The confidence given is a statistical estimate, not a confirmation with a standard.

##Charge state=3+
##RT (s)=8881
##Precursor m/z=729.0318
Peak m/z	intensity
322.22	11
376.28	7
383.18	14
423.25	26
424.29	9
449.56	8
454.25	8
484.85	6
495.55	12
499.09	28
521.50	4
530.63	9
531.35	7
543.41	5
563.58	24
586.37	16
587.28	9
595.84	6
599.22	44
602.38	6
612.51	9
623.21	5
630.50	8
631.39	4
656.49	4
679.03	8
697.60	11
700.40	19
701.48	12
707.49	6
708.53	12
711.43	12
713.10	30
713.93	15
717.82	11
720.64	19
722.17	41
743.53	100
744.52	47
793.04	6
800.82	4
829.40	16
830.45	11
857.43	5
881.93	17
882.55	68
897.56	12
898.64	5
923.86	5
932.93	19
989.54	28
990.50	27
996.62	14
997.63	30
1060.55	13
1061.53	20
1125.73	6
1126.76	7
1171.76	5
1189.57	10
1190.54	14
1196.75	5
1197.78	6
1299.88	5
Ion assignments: 322.22: y(2) +FR, 423.25: y(3) +T, 586.37: y(4) +Y, 700.40: y(5) +N, 829.40: y(6) +E, 989.54: y(7) +C(cam), 495.55: y(7)^2, 1060.55: y(8) +A, 530.63: y(8)^2, 1189.57: y(9) +E, 722.17: y(12)^2 +PGV, 543.41: b(3) +(tmt)-IAE, 630.50: b(4) +S, 897.56: b(7) +LPG, 996.62: b(8) +V, 499.09: b(8)^2, 1125.73: b(9) +E, 563.58: b(9)^2, 1196.75: b(10) +A, 599.22: b(10)^2, 679.03: b(11)^2 +C(cam), 881.93: b(14)^2 +ENY, 932.93: b(15)^2 +T, 713.10: y(12)-H2O^2, 612.51: b(4)-H2O, 743.53: b(5) or b(12)^2, 424.29: y(3) isotope, 631.39: b(4) isotope, 830.45: y(6) isotope, 898.64: b(7) isotope
Assignment: (tmt)-IAESLPGVEAC(cam)ENYTFR
Probability correct: 99%
Formula: C93[13C]4H150N23[15N]O31S
Error: +0.5 ppm
Intensity explained: 56%
Bonds covered: 12 of 16
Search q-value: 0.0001
Order not shown by the fragments: I1-E3, P6-G7, F16-R17

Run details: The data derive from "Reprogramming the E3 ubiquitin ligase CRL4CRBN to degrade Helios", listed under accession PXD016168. Taxonomy: Homo sapiens. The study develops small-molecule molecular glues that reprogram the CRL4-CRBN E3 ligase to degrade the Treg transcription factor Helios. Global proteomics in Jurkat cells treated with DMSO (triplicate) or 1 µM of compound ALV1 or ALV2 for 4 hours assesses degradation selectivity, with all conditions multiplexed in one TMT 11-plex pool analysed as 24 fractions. Proteolytic enzyme: trypsin. Precursors were fragmented using CID; instrument: Orbitrap Fusion Lumos. MS2 resolution: low (0.5 m/z tolerance).